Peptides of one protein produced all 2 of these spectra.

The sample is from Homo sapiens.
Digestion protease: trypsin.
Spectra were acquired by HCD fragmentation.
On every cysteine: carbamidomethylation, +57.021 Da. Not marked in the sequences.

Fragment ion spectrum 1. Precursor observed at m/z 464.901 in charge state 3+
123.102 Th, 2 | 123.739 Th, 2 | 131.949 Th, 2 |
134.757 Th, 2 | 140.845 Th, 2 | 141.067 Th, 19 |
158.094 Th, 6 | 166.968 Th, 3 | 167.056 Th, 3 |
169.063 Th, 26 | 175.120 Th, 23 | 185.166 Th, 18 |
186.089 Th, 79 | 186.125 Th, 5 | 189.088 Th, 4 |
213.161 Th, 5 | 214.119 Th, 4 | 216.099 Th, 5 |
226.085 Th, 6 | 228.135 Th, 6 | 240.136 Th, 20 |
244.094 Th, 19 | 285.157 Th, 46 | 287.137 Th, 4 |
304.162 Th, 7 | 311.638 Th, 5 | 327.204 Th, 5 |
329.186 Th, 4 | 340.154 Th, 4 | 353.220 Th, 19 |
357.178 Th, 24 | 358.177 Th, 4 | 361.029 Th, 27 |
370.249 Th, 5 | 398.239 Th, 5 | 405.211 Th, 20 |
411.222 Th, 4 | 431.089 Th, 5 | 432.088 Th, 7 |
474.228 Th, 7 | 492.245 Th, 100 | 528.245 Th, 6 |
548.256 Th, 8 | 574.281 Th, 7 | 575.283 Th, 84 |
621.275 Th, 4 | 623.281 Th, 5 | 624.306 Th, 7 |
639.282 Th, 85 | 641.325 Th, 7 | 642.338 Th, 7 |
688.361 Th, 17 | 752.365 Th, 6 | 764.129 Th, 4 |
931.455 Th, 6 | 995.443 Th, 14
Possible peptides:
* ANVINEIM(ox)STER | 99%
What each peak is: 492.245 -> y4, 639.282 -> y5, 575.283 -> y5-CH4SO, 186.089 -> b2, 285.157 -> b3, 169.063 -> b2-NH3, 357.178 -> int INE, 175.120 -> y1, 405.211 -> y3, 244.094 -> int NE, 185.166 -> int VI-CO, 688.361 -> y6-CH4SO, 995.443 -> y8, 304.162 -> y2, 474.228 -> y4-H2O, 624.306 -> b6-NH3, 641.325 -> b6, 931.455 -> y8-CH4SO, 752.365 -> y6, 228.135 -> int IN, 226.085 -> int NE-H2O, 158.094 -> a2, 216.099 -> int NE-CO, 370.249 -> a4, 327.204 -> int NVI, 186.125 -> int NV-CO, 213.161 -> int VI, 398.239 -> b4, 621.275 -> y5-H2O, 287.137 -> y2-NH3, 214.119 -> int NV, 189.088 -> int ST

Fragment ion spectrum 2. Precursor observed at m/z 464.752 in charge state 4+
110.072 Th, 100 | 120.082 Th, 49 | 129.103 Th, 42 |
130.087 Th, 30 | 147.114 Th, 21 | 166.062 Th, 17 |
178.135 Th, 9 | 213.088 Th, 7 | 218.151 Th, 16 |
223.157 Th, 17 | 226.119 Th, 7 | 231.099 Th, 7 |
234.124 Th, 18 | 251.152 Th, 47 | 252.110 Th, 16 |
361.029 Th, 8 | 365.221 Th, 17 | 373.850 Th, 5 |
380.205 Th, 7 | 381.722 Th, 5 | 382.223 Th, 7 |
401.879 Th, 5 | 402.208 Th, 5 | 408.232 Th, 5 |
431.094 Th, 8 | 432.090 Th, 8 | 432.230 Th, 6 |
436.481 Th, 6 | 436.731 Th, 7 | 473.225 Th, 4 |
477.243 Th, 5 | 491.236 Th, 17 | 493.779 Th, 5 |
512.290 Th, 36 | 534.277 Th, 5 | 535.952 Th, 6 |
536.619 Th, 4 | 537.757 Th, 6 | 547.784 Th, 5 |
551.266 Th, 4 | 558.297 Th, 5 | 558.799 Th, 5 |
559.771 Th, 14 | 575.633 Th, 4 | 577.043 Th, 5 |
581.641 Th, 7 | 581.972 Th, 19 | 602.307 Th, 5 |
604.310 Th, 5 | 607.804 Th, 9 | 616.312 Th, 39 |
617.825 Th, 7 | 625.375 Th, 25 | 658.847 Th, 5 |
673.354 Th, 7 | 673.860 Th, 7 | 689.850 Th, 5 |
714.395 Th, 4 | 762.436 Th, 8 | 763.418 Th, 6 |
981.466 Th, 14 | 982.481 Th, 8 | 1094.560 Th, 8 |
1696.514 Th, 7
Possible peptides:
* LHNKETEEIHLFFAK | 99%
What each peak is: 110.072 -> immonium H, 120.082 -> immonium F, 251.152 -> b2, 129.103 -> y1-H2O, 616.312 -> b10++, 512.290 -> y4, 130.087 -> y1-NH3, 625.375 -> y5, 147.114 -> y1, 365.221 -> y3, 223.157 -> a2, 491.236 -> b8++, 252.110 -> int HN, 218.151 -> y2, 981.466 -> b8, 607.804 -> b10-NH3++, 762.436 -> y6, 1094.560 -> b9, 673.860 -> y11-H2O++ 13C, 436.731 -> y14++++ 13C, 673.354 -> y11-H2O++, 581.641 -> y14+++, 617.825 -> y10++, 213.088 -> int ET-H2O, 380.205 -> int HNK, 231.099 -> int ET, 436.481 -> y14++++, 535.952 -> y13+++, 493.779 -> y8-H2O++, 558.799 -> y9-NH3++, 558.297 -> y9-H2O++, 381.722 -> y6++, 547.784 -> b9++, 408.232 -> int LFF, 473.225 -> int TEEI

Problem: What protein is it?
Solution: Rho guanine nucleotide exchange factor 9 (ARHGEF9, O43307).

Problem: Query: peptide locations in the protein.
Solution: ANVINEIMSTER (105-116), LHNKETEEIHLFFAK (394-408).

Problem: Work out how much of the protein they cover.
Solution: Of the 516 residues in the protein, the peptides cover 27, or 5%.